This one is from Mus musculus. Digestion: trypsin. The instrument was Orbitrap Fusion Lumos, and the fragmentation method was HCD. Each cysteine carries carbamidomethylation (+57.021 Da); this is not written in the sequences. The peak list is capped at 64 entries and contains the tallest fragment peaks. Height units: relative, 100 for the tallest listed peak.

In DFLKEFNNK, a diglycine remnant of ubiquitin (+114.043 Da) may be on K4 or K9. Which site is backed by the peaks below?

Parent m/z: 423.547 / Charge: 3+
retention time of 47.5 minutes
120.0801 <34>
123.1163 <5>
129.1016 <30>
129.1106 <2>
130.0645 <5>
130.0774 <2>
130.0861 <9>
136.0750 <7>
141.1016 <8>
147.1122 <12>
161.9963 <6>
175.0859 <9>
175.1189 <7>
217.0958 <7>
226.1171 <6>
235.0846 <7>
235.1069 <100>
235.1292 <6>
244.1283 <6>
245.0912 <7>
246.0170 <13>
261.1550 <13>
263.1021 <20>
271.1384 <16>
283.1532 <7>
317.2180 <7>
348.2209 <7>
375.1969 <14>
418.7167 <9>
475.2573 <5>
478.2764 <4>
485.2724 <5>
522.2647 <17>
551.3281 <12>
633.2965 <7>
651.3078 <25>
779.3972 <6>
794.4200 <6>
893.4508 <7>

DFLK[+114.0429]EFNNK, modified at K4. Fits K4, not K9: y1 at 147.1122, y4 at 522.2647 and y5 at 651.3078.

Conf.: secure, 99%
Peak assignments: imm F = 120.0801, y1-18 = 129.1016, y1-17 = 130.0861, y1 = 147.1122, a2 = 235.1069, y2-17 = 244.1283, b2-18 = 245.0912, y2 = 261.1550, b2 = 263.1021, y3 = 375.1969, internal-LK[+114.0429]E = 485.2724, y4 = 522.2647, y5-18 = 633.2965, y5 = 651.3078, y6 = 893.4508